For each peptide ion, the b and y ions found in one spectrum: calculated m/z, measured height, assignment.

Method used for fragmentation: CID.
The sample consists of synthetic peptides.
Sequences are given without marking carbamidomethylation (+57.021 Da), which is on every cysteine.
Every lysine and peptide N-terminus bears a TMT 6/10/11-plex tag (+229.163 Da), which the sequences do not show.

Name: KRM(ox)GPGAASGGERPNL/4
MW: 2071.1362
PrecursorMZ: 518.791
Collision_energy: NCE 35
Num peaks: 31
297.526 3 b3^3
343.198 14 y3
348.884 6 b5^3
367.892 6 b6^3
372.268 9 b2^2
391.571 17 b7^3
415.212 74 y8^2
444.260 89 b9^3
445.786 3 b3^2
463.268 54 b10^3
474.297 57 b4^2
482.275 34 b11^3
486.249 100 y10^2
525.289 3 b12^3
551.334 11 b6^2
563.286 6 y12^2
577.323 34 b13^3
587.428 40 b1
591.797 9 y13^2
609.674 9 b14^3
622.371 66 b8^2
628.341 23 y5
647.688 31 b15^3
665.887 26 b9^2
685.363 43 y6
694.398 6 b10^2
722.908 3 b11^2
742.384 66 y7
743.529 31 b2
829.416 37 y8
900.453 6 y9

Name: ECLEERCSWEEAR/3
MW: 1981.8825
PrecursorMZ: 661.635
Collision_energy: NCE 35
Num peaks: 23
246.156 18 y2
359.213 3 b1
375.199 7 y3
469.195 1 y7^2
504.241 3 y4
519.243 4 b2
523.761 6 b6^2
547.246 14 y8^2
603.776 6 b7^2
611.767 48 y9^2
632.328 14 b3
647.292 17 b8^2
690.321 5 y5
732.830 2 y11^2
740.332 6 b9^2
761.370 35 b4
777.353 6 y6
804.853 30 b10^2
812.846 7 y12^2
869.374 100 b11^2
890.413 8 b5
904.893 14 b12^2
937.383 4 y7

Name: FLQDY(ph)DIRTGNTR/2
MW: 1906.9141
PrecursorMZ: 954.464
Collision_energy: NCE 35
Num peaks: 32
377.239 15 b1
390.210 1 y3
409.236 2 y7^2
447.231 5 y4
490.323 14 b2
548.279 16 y5
588.264 7 y9^2
618.381 12 b3
645.777 7 y10^2
680.829 4 b8^2
704.380 9 y6
709.807 3 y11^2
731.352 4 b9^2
733.408 100 b4
759.863 7 b10^2
766.349 9 y12^2
816.885 10 b11^2
817.464 78 y7
867.409 21 b12^2
932.491 57 y8
976.438 7 b5
1091.465 73 b6
1175.521 45 y9
1204.549 10 b7
1290.547 8 y10
1360.650 7 b8
1418.606 5 y11
1461.698 2 b9
1518.719 3 b10
1531.690 7 y12
1632.762 4 b11
1733.810 5 b12

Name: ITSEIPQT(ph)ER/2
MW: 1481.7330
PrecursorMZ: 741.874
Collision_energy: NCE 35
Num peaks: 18
304.162 28 y2
343.254 15 b1
444.302 5 b2
476.710 2 y7^2
485.176 2 y3
531.334 3 b3
570.750 10 y9^2
613.234 7 y4
660.377 41 b4
710.287 100 y5
773.461 86 b5
823.371 10 y6
870.513 2 b6
952.414 1 y7
998.572 8 b7
1039.446 4 y8
1140.493 10 y9
1308.629 9 b9